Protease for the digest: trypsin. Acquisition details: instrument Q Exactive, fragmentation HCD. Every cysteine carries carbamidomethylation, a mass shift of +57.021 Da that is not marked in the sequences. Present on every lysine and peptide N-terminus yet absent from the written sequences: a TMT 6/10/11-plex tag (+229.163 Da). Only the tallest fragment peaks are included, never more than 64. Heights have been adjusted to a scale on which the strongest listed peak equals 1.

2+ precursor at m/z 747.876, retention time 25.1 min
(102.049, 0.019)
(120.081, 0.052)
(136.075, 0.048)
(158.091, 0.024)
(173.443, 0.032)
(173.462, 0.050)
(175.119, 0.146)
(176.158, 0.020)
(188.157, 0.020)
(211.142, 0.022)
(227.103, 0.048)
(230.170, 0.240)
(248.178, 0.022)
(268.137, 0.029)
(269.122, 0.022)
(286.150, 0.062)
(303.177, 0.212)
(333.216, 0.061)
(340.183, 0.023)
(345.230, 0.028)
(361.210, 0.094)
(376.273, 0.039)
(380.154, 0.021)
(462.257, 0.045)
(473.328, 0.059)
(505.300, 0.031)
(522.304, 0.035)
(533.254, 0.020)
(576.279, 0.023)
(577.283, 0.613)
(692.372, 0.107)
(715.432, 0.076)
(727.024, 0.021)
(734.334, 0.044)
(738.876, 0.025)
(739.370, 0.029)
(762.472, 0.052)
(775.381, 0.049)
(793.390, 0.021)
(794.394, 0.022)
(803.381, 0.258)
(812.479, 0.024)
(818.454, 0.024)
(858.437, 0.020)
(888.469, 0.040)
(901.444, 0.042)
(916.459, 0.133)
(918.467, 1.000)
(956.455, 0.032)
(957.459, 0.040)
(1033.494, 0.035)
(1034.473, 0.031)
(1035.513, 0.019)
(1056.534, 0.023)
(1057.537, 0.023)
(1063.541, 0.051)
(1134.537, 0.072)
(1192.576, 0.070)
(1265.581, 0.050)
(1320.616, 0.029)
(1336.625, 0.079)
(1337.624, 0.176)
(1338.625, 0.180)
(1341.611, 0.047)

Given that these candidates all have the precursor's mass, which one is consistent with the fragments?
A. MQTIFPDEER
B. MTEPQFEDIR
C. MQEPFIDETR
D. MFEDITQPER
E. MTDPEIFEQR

Answer: E
b and y ions that find a matching peak: 4 for A, 6 for B, 4 for C, 5 for D and 14 for E.

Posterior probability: 0.99
Ion assignments: {"y1": 175.119, "y2": 303.177, "y5": 692.372, "y7": 918.467, "y8": 1033.494, "y9": 1134.537, "b1": 361.210, "b2": 462.257, "b3": 577.283, "b5": 803.381, "b6": 916.459, "b7": 1063.541, "b8": 1192.576, "b9": 1320.616, "y1-NH3": 158.091, "y2-NH3": 286.150, "y7-NH3": 901.444, "a1": 333.216, "a5": 775.381, "a6": 888.469, "precursor-H2O++": 738.876, "precursor-NH3++": 739.370, "int. PE": 227.103, "immonium F": 120.081, "whole tag": 230.170}